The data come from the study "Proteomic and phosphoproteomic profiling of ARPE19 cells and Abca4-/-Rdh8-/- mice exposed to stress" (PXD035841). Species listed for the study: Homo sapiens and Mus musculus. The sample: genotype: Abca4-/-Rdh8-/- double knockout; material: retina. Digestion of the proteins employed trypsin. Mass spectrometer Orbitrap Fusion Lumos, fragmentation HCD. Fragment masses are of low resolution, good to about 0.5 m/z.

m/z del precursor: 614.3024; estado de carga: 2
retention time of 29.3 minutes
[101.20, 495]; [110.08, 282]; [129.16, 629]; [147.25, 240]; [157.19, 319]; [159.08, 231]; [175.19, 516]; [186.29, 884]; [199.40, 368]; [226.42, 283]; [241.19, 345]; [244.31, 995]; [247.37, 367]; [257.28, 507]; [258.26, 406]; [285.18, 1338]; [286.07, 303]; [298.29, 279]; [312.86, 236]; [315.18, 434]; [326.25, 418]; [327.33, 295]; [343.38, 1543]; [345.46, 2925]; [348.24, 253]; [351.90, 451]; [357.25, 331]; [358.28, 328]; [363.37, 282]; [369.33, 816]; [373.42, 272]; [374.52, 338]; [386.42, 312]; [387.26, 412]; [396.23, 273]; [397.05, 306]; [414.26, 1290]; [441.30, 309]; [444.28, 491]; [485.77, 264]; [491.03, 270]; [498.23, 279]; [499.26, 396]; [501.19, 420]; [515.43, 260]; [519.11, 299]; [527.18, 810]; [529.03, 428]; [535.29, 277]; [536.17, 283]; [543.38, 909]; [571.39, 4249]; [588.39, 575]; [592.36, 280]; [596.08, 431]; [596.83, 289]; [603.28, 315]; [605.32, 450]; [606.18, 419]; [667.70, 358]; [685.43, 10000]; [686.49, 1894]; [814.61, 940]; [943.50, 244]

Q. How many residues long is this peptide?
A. A total of 12 residues.

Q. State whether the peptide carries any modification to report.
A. Negative.

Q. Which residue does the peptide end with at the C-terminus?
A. It is arginine (R).

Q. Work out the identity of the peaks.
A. y7 at 685.43, y6-NH3 at 571.39, y7+i at 686.49, y3 or y7^2 at 343.38, b3 at 285.18, b4 or y4 at 414.26, y8 or b8 at 814.61, b5 at 543.38, a2 at 129.16, y6 at 588.39, y1 at 175.19, a3 at 257.28, y3-NH3 at 326.25, a4 at 386.42, a5 at 515.43, y9 at 943.50

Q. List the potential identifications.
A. VGQEEPSSAPAR (99%)

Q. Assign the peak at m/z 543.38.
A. The ion b5 accounts for m/z 543.38: the first 5 residues (VGQEE), charge 1+.

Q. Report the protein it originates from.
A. Calcium-binding protein 4 (Cabp4, Q8VHC5, Mus musculus), residues 74 to 85.